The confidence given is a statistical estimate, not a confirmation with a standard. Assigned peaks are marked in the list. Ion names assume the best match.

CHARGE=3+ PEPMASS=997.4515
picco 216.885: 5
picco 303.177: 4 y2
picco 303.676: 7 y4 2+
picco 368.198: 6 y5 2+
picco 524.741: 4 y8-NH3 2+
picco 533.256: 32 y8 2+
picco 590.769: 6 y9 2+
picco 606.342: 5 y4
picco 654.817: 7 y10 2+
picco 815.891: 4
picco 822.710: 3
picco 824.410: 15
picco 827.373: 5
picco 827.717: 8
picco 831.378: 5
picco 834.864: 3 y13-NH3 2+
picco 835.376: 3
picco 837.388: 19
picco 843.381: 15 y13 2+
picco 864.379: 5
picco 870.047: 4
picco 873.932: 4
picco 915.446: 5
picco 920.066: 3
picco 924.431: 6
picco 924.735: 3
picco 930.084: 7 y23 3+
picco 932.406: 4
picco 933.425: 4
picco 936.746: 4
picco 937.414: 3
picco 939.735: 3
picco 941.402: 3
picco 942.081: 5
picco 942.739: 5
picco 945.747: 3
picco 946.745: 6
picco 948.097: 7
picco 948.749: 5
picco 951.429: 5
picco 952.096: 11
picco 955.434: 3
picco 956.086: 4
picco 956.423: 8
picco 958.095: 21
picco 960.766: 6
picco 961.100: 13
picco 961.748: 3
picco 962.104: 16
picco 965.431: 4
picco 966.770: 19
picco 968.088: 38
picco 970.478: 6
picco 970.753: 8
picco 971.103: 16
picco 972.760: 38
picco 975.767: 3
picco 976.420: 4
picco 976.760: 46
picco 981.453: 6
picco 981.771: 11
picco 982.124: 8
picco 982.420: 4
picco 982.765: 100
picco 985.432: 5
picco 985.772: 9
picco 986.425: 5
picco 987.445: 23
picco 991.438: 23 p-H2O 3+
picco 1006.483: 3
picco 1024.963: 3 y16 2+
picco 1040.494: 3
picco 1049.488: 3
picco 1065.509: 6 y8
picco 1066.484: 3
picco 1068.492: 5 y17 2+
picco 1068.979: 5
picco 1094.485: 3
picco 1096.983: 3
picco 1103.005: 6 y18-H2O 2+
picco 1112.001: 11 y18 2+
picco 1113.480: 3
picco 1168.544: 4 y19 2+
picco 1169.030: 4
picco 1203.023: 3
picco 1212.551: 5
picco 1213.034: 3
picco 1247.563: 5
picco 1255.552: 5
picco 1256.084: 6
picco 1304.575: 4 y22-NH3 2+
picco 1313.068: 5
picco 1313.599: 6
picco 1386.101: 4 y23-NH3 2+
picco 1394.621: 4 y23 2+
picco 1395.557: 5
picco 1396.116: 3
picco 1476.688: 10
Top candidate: TTYDSSLSSYTVPLEKDNSEEFRQR + a calcium ion in place of two protons (+37.947 Da) (site open), 0.90
Source protein: Ataxin-2-like protein (Atxn2l, Q7TQH0)
Protein positions: 266-290
Taxon: Mus musculus
Neutral mass: 2989.333 Da

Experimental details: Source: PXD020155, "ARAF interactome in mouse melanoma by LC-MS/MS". Taxonomy: Mus musculus. Experimental condition: strain: NRAS-mutated mouse melanoma cells; material: cultured melanoma cells; medium: HAM F-12 with 10% fetal bovine serum; extract: anti-ARAF immunoprecipitation, on-bead tryptic digest. The proteins underwent trypsin digestion. Measured on Q Exactive HF-X (HCD).